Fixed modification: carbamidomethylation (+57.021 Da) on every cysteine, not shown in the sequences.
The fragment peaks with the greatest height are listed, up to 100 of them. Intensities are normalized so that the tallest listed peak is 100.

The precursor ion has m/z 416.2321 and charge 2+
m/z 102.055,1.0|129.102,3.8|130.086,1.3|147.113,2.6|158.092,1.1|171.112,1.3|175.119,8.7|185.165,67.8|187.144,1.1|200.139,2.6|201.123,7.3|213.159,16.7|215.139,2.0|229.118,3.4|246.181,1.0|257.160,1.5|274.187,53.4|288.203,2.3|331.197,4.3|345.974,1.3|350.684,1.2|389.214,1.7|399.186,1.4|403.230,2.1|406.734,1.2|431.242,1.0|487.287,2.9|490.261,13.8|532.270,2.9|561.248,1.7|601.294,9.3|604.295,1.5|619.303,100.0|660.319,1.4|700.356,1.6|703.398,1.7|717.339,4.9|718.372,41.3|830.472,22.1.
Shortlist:
- IVETDVR 99%
PTMs: none
Elemental formula: C35H62N10O13
Error: -0.2 ppm
Explained intensity: 83%
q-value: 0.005
From protein: Protein TIC 62, chloroplastic (LOC104224400, A0A1U7WAS8)
Position in protein: 257-263
What each peak is:
175.119  y1+
274.187  y2+
389.214  y3+
490.261  y4+
619.303  y5+
718.372  y6+
213.159  b2+
158.092  y1-NH3+
257.160  y2-NH3+
601.294  y5-H2O+
700.356  y6-H2O+
350.684  y6-H2O++
185.165  a2+
201.123  int. VE-CO
229.118  int. VE
102.055  imm E

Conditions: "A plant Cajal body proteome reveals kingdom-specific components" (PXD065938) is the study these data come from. The sample was taken from Nicotiana benthamiana. Sample details: material: leaf nuclear fractions and isolated Cajal bodies; extract: fluorescence-activated sorted nuclei and particles, crosslink reversed; method: label-free, Orbitrap Exploris 480, top20 HCD; pooled peak list. The digestion used trypsin. Multiply charged fragments may be listed at their singly charged m/z, since the data were charge-deconvoluted.